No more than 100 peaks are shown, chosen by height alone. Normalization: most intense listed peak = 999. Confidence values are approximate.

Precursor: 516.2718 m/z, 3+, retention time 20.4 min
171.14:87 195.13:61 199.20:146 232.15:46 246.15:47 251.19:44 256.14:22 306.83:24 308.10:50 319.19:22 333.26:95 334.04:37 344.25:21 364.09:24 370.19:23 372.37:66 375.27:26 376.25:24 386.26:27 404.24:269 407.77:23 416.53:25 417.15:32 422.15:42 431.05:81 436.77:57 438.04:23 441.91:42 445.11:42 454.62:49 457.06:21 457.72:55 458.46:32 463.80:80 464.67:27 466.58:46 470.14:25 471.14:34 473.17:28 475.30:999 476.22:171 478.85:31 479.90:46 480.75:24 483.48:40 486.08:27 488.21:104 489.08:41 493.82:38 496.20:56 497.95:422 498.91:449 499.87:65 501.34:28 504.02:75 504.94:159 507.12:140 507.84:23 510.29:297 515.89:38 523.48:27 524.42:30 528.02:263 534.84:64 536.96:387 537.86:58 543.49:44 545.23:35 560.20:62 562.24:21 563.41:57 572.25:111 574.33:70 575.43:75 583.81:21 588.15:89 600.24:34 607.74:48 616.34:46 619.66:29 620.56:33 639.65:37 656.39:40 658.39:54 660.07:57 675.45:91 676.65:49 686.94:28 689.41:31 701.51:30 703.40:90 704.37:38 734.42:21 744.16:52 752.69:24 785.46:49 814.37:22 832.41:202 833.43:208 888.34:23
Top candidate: IHTTYQQTVAATGR, 99%
Formula: C66H107N21O22; Backbone bonds with an ion: 8 of 13; Protein match: DNA polymerase I (polA, U1FAR7); Position in protein: 614-627; Measured neutral mass: 1545.794 Da; Residues the ladder does not order: I1-H2, T3-Y5, G13-R14
Peak assignments: 232.15 y2 | 251.19 b2 | 333.26 y3 | 386.26 y4-18 | 404.24 y4 | 475.30 y5 | 476.22 y5 13C | 510.29 p-18^3 | 528.02 b9-18^2 | 536.96 b9^2 | 572.25 b10^2 | 574.33 y6 | 616.34 b5 | 675.45 y7 | 676.65 y7 13C

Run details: Sample source (organism): Cutibacterium granulosum DSM 20700. Enzyme used for proteolysis: trypsin. MS instrument: Orbitrap Fusion Lumos | fragmentation: CID. Low-resolution MS/MS; allow 0.5 m/z on fragment masses.